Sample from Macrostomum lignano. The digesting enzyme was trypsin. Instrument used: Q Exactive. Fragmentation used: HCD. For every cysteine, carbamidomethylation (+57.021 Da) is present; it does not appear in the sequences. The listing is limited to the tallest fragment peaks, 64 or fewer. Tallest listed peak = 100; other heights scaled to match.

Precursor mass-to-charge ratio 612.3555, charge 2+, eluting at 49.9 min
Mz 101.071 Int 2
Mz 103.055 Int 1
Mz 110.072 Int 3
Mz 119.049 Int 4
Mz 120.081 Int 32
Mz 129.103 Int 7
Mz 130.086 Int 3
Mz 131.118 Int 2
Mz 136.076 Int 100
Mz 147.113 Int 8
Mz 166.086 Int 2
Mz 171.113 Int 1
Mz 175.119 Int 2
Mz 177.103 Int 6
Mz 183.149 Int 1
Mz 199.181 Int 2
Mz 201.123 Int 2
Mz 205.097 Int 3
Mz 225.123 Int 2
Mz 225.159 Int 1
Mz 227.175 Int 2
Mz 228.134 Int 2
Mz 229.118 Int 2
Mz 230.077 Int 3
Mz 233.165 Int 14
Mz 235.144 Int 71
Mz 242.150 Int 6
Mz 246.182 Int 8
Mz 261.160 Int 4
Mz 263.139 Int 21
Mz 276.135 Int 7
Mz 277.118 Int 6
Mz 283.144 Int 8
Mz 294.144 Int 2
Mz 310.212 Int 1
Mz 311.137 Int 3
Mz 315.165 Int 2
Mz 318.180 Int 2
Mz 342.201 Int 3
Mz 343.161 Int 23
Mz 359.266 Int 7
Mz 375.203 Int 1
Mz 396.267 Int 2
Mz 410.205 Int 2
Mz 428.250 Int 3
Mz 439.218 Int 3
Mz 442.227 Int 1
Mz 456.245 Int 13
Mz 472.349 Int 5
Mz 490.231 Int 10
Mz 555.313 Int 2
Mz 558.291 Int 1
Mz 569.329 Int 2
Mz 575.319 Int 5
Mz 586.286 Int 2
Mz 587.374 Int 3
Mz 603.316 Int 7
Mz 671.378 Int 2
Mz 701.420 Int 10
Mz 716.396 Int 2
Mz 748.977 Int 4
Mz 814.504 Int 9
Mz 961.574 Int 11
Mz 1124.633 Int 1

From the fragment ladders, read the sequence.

Precursor m/z 612.3555, charge 2+, neutral mass 1222.696 Da.

Here is the y series, read from the C-terminus and starting from water plus a proton (19.018):
y1 147.113: +128.095 = K
y2 246.182: +99.069 = V
y3 359.266: +113.084 = L/I
y4 472.349: +113.083 = L/I
y5 587.374: +115.025 = D
y6 701.420: +114.046 = N
y7 814.504: +113.084 = L/I
y8 961.574: +147.070 = F
y9 1124.633: +163.059 = Y
What is left from the last y ion to MH+: 99.07 = V

The b series goes from the N-terminus, and its starting value is a proton (1.007):
b2 263.139: +262.132 = a gap, perhaps V + Y
b3 410.205: +147.066 = F

The matched peptide reads VYFINDLIVK and has a calculated mass of 1222.696 Da. Caveat: nothing in these steps tells L from I.

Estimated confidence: 0.99
Peak assignments:
- 147.113: y1
- 246.182: y2
- 359.266: y3
- 472.349: y4
- 587.374: y5
- 701.420: y6
- 814.504: y7
- 961.574: y8
- 1124.633: y9
- 263.139: b2
- 410.205: b3
- 129.103: y1-H2O
- 130.086: y1-NH3
- 235.144: a2
- 199.181: internal LI-CO
- 201.123: internal DL-CO
- 227.175: internal LI
- 228.134: internal IN
- 229.118: internal DL
- 230.077: internal ND
- 233.165: internal FI-CO
- 261.160: internal FI
- 283.144: internal YF-CO
- 311.137: internal YF
- 342.201: internal DLI
- 343.161: internal IND
- 375.203: internal FIN
- 456.245: internal INDL
- 490.231: internal FIND
- 120.081: imm(F)
- 136.076: imm(Y)